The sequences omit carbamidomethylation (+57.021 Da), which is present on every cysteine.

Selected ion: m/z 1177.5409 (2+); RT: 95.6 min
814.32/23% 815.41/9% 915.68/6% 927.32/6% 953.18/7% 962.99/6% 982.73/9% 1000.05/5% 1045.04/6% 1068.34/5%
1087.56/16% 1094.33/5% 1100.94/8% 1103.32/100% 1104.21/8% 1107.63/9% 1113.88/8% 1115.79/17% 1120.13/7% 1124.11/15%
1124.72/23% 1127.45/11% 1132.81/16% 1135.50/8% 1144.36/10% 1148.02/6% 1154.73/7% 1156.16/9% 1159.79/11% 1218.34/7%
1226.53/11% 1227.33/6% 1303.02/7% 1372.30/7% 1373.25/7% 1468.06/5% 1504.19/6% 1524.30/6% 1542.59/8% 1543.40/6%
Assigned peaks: 814.32 y7; 1226.53 y11; 815.41 y7 M+1; 1542.59 y14; 1227.33 y11 M+1; 1543.40 y14 M+1; 927.32 y8
First choice: LSTFFESCGVADLITTCYGGR (confidence 0.90)
Chemical formula: C102H156N26O34S2; Calculated mass: 2353.0719 Da; Bond coverage: 4 of 20; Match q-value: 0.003

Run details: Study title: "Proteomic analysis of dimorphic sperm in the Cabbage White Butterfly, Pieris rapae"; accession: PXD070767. Organism: Pieris rapae rapae. The study characterizes the sperm proteome of the Cabbage White butterfly, comparing fertilizing eupyrene sperm with anucleate apyrene sperm. Sperm morphs were separated by panning from wild-caught adult males, pooled three males per biological replicate (six per morph), and analyzed label-free with technical replicates. Sperm from ejaculatory duct separated by panning in PBS with protease inhibitor, pelleted; tryptic peptides on 50 cm PepMap C18, 240 min gradient, Orbitrap Fusion Lumos DDA positive mode, CID MS2; label-free quantification in Proteome Discoverer 2.4. Proteolytic enzyme: trypsin. Which instrument and fragmentation? Orbitrap Fusion Lumos and CID. Fragment tolerance: 0.5 m/z.